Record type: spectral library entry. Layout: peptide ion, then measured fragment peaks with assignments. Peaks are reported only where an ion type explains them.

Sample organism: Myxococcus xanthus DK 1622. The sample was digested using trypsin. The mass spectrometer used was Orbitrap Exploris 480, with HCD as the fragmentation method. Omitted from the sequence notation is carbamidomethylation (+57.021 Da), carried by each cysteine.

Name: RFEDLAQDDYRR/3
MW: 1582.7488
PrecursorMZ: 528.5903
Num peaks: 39
277.119 3 int. FE
296.647 6 y4-NH3++
304.176 3 b2
305.159 85 y4++
314.190 4 y2-NH3
362.671 5 y5++
366.689 5 b6++
392.144 5 int. FED
405.226 3 a3
418.190 6 y6-NH3++
426.701 9 y6++
433.217 7 b3
462.220 10 y7++
477.256 13 y3-NH3
494.285 5 y3
518.763 86 y8++
522.585 12 precursor-H2O+++
522.916 100 precursor-NH3+++
531.219 11 b4-NH3
548.247 97 b4
576.279 10 y9++
592.286 9 y4-NH3
609.308 9 y4
640.805 7 y10++
644.301 4 b5-NH3
661.332 50 b5
704.371 7 a6
705.322 18 b11++
707.310 22 y5-NH3
714.332 50 y11++
724.342 8 y5
732.367 30 b6
835.367 15 y6-NH3
860.420 6 b7
906.403 5 y7-NH3
958.434 5 b8-NH3
975.455 35 b8
1073.451 7 b9-NH3
1090.482 56 b9
How sure: firm, 99%

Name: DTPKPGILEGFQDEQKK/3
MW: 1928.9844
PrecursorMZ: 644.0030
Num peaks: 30
268.168 10 int. PGI
355.200 14 b7++
379.689 9 y6-NH3++
461.743 12 y7++
490.247 32 y8++
490.745 36 y8++ isotope
493.319 20 int. PKPGI
532.316 9 y4
539.287 11 b5
546.268 12 y9-NH3++
554.772 11 y9++
596.307 11 b6
606.405 13 int. PKPGIL
611.321 13 y10++
637.998 63 precursor-H2O+++
647.333 29 y5
691.383 12 b7-H2O
709.391 37 b7
744.890 100 y13++
775.395 38 y6
800.425 11 y14-NH3++
808.942 9 y14++
848.465 8 y15-H2O++
857.464 56 y15++
922.478 12 y7
979.488 46 y8
980.488 48 y8 isotope
1008.541 13 b10
1108.539 31 y9
1221.612 9 y10
How sure: firm, 99%

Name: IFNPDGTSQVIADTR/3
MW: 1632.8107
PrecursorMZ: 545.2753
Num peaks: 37
259.141 4 y2-NH3
261.160 21 b2
262.119 5 int. FN
270.109 5 int. PDG
276.167 100 y2
288.162 5 y5++
300.156 2 int. IAD
327.129 3 int. NPD
371.158 5 int. PDGT
373.180 3 y3-H2O
374.168 3 y3-NH3
375.204 13 b3
391.194 16 y3
392.720 4 y7-H2O++
462.231 62 y4
575.315 92 y5
586.244 8 int. PDGTSQ
621.313 3 y12-H2O++
621.806 2 y12-NH3++
627.284 3 b6-NH3
630.318 7 y12++
644.307 5 b6
674.383 40 y6
727.337 6 b7-H2O
745.350 7 b7
785.419 5 y7-NH3
802.442 8 y7
814.373 4 b8-H2O
872.451 2 y8-NH3
889.471 6 y8
942.431 7 b9-H2O
943.425 7 b9-NH3
960.443 12 b9
1041.504 2 b10-H2O
1042.502 3 b10-H2O isotope
1047.539 4 y10
1059.516 4 b10
How sure: firm, 99%

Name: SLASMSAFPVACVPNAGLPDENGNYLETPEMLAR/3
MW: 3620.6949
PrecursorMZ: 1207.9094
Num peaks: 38
268.166 10 int. PVA
283.140 9 int. PNA
340.162 13 int. PNAG
359.241 11 y3
428.196 8 int. PVAC
453.246 16 int. PNAGL
456.173 9 int. PDEN
490.285 8 y4
527.265 34 int. PVACV
619.334 8 y5
630.294 19 b7-H2O
648.301 9 b7
716.376 74 y6
777.362 36 b8-H2O
795.369 25 b8
817.423 54 y7
915.920 10 y16-H2O++
916.422 21 y16-NH3++
924.928 61 y16++
925.425 83 y16++ isotope
946.467 45 y8
981.482 12 y17++
991.502 9 b10
1059.548 44 y9
1142.543 15 y21-NH3++
1151.051 65 y21++
1200.586 9 y22++
1204.586 6 y10-H2O
1222.599 26 y10
1321.635 17 b13
1393.701 15 y12
1414.186 21 y26++
1507.735 15 y13
1585.765 7 b16-H2O
1636.782 11 y14
1773.855 12 b18
1848.848 100 y16
2301.076 20 y21
How sure: firm, 99%

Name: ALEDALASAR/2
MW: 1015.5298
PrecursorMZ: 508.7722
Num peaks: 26
259.157 1 y5++
298.103 2 int. EDA-H2O
300.156 2 int. DAL
314.171 4 b3
316.115 5 int. EDA
316.163 2 y3-NH3
333.188 18 y3
358.160 4 int. LED
371.194 2 int. DALA
387.202 2 y4-NH3
401.206 1 a4
404.225 47 y4
411.186 5 b4-H2O
416.712 1 y8++
429.197 7 b4
473.255 2 y9++
482.221 3 b5-H2O
500.230 5 b5
517.309 36 y5
588.346 34 y6
613.321 1 b6
686.348 1 y7-NH3
703.373 62 y7
814.404 11 y8-H2O
832.415 100 y8
945.495 2 y9
How sure: firm, 99%